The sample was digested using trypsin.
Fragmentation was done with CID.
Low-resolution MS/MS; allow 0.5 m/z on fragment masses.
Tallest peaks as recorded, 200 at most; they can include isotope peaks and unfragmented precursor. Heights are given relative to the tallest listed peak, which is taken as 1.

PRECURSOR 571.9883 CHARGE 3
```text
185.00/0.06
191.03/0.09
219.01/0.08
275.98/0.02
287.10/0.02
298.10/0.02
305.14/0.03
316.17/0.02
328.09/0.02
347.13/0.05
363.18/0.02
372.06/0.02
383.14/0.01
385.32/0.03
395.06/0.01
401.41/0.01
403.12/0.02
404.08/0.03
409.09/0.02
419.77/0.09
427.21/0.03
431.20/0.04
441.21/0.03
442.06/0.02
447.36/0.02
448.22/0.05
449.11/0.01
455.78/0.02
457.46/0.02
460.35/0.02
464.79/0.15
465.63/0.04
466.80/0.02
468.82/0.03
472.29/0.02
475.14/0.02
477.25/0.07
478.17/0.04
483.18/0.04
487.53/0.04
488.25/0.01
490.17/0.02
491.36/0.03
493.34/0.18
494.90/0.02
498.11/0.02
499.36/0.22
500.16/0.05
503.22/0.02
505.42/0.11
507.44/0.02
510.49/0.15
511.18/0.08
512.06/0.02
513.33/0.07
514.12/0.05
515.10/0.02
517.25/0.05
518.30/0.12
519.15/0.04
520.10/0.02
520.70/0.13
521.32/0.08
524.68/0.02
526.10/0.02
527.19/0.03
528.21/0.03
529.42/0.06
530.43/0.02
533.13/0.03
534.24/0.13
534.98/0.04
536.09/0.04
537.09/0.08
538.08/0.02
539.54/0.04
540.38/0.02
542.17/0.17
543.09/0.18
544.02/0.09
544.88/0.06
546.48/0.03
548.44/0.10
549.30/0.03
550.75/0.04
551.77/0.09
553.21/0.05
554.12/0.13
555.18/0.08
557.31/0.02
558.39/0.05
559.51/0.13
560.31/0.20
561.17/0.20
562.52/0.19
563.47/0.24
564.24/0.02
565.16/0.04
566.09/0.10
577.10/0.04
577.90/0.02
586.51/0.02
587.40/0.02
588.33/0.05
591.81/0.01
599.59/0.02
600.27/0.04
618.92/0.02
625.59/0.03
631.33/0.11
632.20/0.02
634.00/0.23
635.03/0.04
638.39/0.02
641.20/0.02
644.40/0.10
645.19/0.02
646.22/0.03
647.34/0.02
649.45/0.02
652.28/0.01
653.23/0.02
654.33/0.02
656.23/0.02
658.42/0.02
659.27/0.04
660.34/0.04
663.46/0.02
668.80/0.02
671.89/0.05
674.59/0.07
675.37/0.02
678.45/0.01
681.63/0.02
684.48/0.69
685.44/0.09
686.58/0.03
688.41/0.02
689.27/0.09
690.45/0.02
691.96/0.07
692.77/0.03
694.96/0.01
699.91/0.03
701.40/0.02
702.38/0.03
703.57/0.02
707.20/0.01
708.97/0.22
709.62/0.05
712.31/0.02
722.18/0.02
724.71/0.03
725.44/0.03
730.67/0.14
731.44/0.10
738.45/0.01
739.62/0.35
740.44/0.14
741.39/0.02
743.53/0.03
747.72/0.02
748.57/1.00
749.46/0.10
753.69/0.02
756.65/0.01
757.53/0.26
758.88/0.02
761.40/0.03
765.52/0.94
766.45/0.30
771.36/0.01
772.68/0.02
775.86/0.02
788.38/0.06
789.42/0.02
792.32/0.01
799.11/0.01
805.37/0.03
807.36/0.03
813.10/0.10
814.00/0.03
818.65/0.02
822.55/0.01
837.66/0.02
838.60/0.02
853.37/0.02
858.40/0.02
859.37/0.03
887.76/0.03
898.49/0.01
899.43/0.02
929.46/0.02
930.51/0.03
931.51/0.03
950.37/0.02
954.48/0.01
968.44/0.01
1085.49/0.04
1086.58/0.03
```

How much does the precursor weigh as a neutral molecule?
By the relation M = (m/z − 1.00728) × 3, M is 1712.943 Da.

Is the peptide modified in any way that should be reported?
No, none.

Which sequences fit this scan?
AFQTILSDIHQIISK
Confidence: 99%

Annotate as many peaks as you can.
460.35 -> y4, 588.33 -> y5, 725.44 -> y6, 419.77 -> y7++, 520.70 -> y9++, 634.00 -> y11++, 748.57 -> y13++, 499.36 -> y13+++, 548.44 -> y14+++, 219.01 -> b2, 448.22 -> b4, 761.40 -> b7, 739.62 -> y13-H2O++, 813.10 -> y14-H2O++, 191.03 -> a2, 684.48 -> y12++ or b12++, 566.09 -> prec-H2O+++, 449.11 -> b4 M+1